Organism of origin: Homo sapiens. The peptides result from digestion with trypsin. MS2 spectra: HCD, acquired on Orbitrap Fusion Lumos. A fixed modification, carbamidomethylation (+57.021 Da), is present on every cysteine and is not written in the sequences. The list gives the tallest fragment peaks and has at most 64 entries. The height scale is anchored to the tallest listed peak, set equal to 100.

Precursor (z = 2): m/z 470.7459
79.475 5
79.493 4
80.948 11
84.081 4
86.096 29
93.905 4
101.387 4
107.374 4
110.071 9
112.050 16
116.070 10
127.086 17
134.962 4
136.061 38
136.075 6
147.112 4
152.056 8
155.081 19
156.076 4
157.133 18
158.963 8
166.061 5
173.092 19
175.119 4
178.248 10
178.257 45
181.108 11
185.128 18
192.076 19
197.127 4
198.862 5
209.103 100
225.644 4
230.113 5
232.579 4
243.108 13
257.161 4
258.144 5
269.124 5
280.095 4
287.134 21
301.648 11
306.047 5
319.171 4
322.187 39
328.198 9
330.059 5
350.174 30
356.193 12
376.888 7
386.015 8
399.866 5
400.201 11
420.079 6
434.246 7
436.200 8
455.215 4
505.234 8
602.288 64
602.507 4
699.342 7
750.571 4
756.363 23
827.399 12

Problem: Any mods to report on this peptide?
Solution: Nope.

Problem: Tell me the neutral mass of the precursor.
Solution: It comes to 939.477 Da, via (m/z − 1.00728) × 2.

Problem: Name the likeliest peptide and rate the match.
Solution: LAGPPGESGR, probability 0.99

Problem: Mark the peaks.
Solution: 602.29 y(6)+, 350.17 y(7)++, 86.10 immonium L/I, 756.36 y(8)+, 157.13 a(2)+, 185.13 b(2)+, 827.40 y(9)+, 301.65 y(6)++, 505.23 y(5)+, 699.34 y(7)+, 319.17 y(3)+, 175.12 y(1)+